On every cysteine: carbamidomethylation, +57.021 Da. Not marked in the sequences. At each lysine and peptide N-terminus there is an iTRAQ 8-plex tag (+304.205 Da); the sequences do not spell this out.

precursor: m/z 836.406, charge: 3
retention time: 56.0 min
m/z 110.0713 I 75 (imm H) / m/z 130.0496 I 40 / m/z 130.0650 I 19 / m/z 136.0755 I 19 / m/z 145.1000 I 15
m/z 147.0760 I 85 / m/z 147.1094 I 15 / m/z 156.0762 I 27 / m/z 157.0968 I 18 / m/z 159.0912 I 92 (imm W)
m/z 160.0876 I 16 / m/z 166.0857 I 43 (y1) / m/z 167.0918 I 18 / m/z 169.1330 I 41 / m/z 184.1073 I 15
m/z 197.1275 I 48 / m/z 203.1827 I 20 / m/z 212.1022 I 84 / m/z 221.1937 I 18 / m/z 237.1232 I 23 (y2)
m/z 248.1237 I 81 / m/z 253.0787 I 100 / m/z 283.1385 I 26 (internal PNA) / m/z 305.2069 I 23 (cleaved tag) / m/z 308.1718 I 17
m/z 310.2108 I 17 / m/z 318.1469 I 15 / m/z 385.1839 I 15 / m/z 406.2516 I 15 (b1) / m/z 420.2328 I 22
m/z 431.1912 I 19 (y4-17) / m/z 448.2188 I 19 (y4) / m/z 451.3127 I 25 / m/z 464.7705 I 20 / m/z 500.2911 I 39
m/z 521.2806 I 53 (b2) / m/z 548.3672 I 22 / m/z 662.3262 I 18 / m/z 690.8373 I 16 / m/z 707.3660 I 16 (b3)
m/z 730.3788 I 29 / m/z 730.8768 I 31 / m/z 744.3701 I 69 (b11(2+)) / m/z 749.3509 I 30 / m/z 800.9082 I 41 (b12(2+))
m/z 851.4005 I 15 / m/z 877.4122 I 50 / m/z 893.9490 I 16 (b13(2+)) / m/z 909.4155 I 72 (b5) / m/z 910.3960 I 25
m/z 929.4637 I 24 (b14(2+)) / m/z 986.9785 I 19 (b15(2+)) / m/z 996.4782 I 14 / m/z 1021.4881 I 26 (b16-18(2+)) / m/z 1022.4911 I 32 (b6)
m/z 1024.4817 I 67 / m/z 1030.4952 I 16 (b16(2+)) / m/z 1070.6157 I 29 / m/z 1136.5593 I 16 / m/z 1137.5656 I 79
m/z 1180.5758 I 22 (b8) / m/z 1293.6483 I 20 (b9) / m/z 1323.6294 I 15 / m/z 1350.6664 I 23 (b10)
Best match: TDWSDITGIGHLWADSPNAF
ID confidence: 99%
Modified residues: only the fixed ones
Formula: C107[13C]7H163N28[15N]O35
Monoisotopic mass: 2506.2072 Da
Matched intensity: 38%
Bond coverage: 16 of 19
Cleavage: one end was not made by the enzyme
Residues whose order the peaks leave open: S4-D5, T7-G8, P17-N18

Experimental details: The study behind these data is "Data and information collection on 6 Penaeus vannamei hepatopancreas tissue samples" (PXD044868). Species of origin: Penaeus vannamei. Sample details: material: hepatopancreas; treatment: white spot syndrome virus infection; time: 12 h post infection. The proteins underwent trypsin digestion. Instrument used: Q Exactive HF.